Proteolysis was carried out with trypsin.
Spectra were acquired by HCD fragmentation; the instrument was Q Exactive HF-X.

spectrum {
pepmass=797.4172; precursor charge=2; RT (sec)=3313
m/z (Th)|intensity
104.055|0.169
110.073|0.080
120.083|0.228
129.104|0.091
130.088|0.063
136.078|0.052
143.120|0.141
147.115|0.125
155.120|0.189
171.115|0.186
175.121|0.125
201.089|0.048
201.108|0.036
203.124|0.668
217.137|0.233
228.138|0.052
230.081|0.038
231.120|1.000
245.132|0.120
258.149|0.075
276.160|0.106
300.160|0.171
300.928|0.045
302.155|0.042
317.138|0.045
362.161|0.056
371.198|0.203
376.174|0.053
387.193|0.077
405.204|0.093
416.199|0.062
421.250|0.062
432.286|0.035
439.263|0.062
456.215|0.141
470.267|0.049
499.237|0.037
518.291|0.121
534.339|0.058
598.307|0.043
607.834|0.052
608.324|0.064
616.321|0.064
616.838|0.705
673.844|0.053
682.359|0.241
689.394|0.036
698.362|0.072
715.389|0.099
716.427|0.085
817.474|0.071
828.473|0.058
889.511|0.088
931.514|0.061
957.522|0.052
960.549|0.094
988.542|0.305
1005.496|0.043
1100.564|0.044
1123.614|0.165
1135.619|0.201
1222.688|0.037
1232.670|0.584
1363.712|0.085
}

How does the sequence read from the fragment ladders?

The precursor has m/z 797.4172 and charge 2+, which gives a neutral mass of 1592.820 Da.

From a start of water plus a proton (19.018), the y ions read from the C-terminal end:
y1 147.115: +128.097 = K
y2 276.160: +129.045 = E
y3 405.204: +129.044 = E
y4 518.291: +113.087 = L/I
y6 716.427: +198.136 = possibly V + V
y7 817.474: +101.047 = T
y8 931.514: +114.040 = N
y9 988.542: +57.028 = G
y10 1135.619: +147.077 = F
y11 1232.670: +97.051 = P
y12 1363.712: +131.042 = M
Subtract the last y ion from the whole peptide (MH+): 230.12 = maybe M + V; order not shown

b ladder, read from the N-terminal end, beginning with a proton (1.007):
b2 231.120: +230.113 = maybe M + V; order not shown
b3 362.161: +131.041 = M

Together the steps give <230.113>MPFGNT<198.136>LEEK, with each open stretch written as its mass. L stands for leucine or isoleucine, which have the same mass.

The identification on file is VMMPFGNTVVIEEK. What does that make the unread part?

230.113 Da is VM, whose residues add up to 230.109.
198.136 Da is VV, whose residues add up to 198.137.
Calculated mass 1592.794 Da; observed 1592.820 Da.

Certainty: near certain
Peak labels: Imm-M (104.06) | Imm-F (120.08) | y(1)-H2O (129.10) | y(1)-NH3 (130.09) | y(1) (147.12) | a(2) (203.12) | PF-CO internal (217.14) | b(2) (231.12) | PF internal (245.13) | y(2)-H2O (258.15) | y(2) (276.16) | PFG internal (302.16) | b(3) (362.16) | MPF internal (376.17) | y(3)-H2O (387.19) | y(3) (405.20) | PFGN internal (416.20) | y(4) (518.29) | y(11)-H2O++ (607.83) | y(11)-NH3++ (608.32) | PFGNTV internal (616.32) | y(11)++ (616.84) | y(12)-NH3++ (673.84) | y(12)++ (682.36) | y(6) (716.43) | y(7) (817.47) | y(8) (931.51) | y(9) (988.54) | y(10) (1135.62) | y(11) (1232.67) | y(12) (1363.71)